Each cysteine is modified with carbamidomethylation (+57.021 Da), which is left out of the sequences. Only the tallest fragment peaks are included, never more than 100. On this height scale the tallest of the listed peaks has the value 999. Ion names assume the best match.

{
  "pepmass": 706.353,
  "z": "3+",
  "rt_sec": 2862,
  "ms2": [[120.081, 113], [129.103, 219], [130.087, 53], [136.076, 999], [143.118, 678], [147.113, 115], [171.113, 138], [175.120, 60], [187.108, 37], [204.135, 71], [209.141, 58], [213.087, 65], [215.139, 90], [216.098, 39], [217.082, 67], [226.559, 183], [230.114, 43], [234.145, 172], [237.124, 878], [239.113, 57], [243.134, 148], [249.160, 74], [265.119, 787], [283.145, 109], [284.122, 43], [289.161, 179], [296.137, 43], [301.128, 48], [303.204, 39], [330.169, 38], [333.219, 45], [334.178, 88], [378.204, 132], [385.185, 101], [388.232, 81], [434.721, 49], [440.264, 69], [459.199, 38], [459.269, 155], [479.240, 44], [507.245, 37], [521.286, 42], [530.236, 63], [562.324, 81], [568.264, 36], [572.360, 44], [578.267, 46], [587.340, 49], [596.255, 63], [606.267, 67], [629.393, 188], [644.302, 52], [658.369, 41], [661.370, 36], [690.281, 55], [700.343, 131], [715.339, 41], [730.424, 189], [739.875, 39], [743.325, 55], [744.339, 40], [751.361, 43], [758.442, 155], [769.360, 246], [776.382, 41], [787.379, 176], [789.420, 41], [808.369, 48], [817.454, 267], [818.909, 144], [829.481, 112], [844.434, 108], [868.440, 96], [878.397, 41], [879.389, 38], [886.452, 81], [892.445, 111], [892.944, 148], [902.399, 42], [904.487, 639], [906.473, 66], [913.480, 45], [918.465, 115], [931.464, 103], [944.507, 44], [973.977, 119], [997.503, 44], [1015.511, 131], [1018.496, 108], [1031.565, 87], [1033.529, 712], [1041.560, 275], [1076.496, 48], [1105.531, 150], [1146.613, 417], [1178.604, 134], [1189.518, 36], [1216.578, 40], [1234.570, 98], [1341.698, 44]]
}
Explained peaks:
136.076 → immonium Y
143.118 → a2
1041.560 → y10
769.360 → b14-H2O 2+
129.103 → y1-H2O
234.145 → y2
758.442 → y7
892.944 → y16 2+ isotope
818.909 → y15 2+
171.113 → b2
700.343 → precursor-H2O 3+
973.977 → y17 2+
147.113 → y1
120.081 → immonium F
829.481 → y8
892.445 → y16 2+
334.178 → b3
562.324 → y5
130.087 → y1-NH3
1076.496 → b9
578.267 → b10-H2O 2+
333.219 → y3
944.507 → y9
1341.698 → y12
296.137 → internal-SAH
521.286 → y10 2+
776.382 → b7
739.875 → y13 2+
459.199 → internal-SAHY
Possible sequences:
- GIYFSAHYHPDAPVTQVSK (prob. 0.99)
Mods: none
Elemental formula: C98H141N25O28
Calculated mass: 2116.0378 Da
Explained intensity: 34%
Source protein: Amino acid/amide ABC transporter substrate-binding protein, HAAT family (Ferpe_1498, H9UDH4)
Protein positions: 260-278
Precursor neutral mass: 2116.037 Da

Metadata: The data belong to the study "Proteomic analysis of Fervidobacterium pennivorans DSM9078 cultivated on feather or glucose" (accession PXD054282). Derived from Fervidobacterium pennivorans DSM 9078. Sample details: strain: DSM 9078; genome: CP003260. Digestion was done with trypsin. Instrument: Orbitrap Exploris 480.